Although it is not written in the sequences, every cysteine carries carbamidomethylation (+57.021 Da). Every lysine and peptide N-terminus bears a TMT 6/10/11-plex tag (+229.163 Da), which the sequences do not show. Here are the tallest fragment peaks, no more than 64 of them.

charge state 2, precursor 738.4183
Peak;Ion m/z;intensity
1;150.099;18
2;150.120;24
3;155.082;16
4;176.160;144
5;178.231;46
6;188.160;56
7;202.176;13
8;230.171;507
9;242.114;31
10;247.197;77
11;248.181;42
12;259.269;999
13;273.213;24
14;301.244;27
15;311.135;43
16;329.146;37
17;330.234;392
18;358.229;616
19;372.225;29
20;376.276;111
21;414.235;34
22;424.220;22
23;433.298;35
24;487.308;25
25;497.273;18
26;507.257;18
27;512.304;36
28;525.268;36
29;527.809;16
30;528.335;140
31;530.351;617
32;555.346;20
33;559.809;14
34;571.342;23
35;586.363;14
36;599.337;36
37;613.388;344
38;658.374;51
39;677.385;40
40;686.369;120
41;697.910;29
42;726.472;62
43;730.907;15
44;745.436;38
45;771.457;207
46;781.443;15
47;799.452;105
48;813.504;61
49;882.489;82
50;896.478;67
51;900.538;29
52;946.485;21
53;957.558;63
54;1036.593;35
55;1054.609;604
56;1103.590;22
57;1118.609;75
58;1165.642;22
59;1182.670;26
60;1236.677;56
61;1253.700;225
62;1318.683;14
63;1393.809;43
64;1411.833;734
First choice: QPGSSIM[Oxidation]PGK
Probability: 99%
Could also be: n/a
Modified residues: oxidation on M7 | Elemental formula: C58[13C]8H112N14[15N]2O19S | Explained intensity: 58% | Bond coverage: 8 of 9 | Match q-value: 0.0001 | Protein match: Aspartate ammonia-lyase (ansB, P26899) | Position in protein: 318-327 | Organism: Bacillus subtilis | Observed mass: 1474.822 Da | Stretches of unproven order: P2-G3
Interpreted peaks:
- y3, 530.351
- b1, 358.229
- y9-CH4SO, 1054.609
- intact tag, 230.171
- a1, 330.234
- y4-CH4SO, 613.388
- a6, 771.457
- b5, 686.369
- y1, 376.276
- b6, 799.452
- b7-CH4SO, 882.489
- y9, 1118.609
- y8-CH4SO, 957.558
- y5-CH4SO, 726.472
- y6-CH4SO, 813.504
- a5, 658.374
- y4, 677.385
- int. PGSS, 329.146
- b3, 512.304
- b4, 599.337
- y2, 433.298
- int. PGS, 242.114
- y7-CH4SO, 900.538
- a4, 571.342
- b7, 946.485
- y9-CH4SO++, 527.809
- b6-H2O, 781.443
- y9++, 559.809

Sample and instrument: Sample origin: Bacillus subtilis PY79. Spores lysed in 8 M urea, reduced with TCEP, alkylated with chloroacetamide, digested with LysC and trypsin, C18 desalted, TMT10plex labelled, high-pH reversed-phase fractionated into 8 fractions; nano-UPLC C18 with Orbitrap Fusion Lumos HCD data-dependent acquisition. Digestion of the proteins employed trypsin.